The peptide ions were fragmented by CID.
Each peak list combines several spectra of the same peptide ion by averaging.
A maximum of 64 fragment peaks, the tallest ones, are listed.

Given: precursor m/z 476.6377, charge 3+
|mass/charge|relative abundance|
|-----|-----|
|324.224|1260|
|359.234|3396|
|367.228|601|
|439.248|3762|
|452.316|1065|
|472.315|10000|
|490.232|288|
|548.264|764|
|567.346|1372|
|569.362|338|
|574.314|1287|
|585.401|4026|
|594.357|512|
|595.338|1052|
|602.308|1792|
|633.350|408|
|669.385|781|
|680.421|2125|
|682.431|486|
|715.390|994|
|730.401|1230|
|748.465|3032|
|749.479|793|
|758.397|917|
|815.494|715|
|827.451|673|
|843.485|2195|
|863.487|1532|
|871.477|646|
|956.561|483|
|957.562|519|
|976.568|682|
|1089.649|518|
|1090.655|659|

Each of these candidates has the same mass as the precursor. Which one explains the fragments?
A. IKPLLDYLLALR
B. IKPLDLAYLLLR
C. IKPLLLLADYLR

A, namely IKPLLDYLLALR. Matching b and y ions: 11 for A, 6 for B and 4 for C.

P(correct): 99%
Annotated peaks: internal PLL = 324.224, y3 = 359.234, internal PLLD = 439.248, b4 = 452.316, y4 = 472.315, y5 = 585.401, internal PLLDY = 602.308, b6 = 680.421, internal PLLDYL = 715.390, y6 = 748.465, y6 M+1 = 749.479, a7 = 815.494, b7 = 843.485, y7 = 863.487, b8 = 956.561, b8 M+1 = 957.562, y8 = 976.568, y9 = 1089.649, y9 M+1 = 1090.655